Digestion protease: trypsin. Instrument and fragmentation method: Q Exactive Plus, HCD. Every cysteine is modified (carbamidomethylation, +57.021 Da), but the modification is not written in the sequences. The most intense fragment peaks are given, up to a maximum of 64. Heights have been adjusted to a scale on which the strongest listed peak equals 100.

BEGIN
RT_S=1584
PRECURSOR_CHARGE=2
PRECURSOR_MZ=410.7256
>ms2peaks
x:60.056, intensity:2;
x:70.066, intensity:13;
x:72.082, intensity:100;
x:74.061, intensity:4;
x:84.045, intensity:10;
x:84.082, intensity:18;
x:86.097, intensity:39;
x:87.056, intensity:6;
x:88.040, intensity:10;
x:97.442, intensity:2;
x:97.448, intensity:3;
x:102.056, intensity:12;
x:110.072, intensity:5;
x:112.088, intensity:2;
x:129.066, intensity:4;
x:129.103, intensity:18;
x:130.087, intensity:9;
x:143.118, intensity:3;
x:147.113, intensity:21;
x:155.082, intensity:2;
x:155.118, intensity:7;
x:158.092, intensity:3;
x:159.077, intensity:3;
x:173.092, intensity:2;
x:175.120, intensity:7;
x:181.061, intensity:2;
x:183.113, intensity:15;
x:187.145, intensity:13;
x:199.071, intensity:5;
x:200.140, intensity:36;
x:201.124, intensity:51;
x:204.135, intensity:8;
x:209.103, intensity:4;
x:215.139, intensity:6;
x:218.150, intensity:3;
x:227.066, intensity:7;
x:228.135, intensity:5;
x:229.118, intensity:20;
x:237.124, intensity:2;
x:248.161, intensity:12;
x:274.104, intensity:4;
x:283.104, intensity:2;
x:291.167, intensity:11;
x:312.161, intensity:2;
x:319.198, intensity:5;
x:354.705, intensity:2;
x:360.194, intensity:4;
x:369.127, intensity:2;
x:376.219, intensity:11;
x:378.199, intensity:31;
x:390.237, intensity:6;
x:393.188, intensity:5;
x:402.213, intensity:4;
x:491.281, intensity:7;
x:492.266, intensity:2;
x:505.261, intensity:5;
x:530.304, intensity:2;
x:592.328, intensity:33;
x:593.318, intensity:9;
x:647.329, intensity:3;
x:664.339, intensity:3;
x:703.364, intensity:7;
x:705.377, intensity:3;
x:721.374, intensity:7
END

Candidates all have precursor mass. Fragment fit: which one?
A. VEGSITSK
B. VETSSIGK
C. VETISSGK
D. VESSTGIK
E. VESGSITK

Result: C, VETISSGK. Matching b and y ions: 4 for A, 6 for B, 8 for C, 4 for D and 5 for E.

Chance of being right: 99%
Peak assignments:
mz,ion
147.11,y1
204.14,y2
291.17,y3
378.20,y4
491.28,y5
592.33,y6
721.37,y7
229.12,b2
129.10,y1-H2O
130.09,y1-NH3
703.36,y7-H2O
201.12,a2
402.21,prec-NH3^2
187.15,int. TI-CO
215.14,int. TI
72.08,imm V
74.06,imm T
84.05,imm E-H2O
84.08,imm K-NH3
86.10,imm L/I
102.06,imm E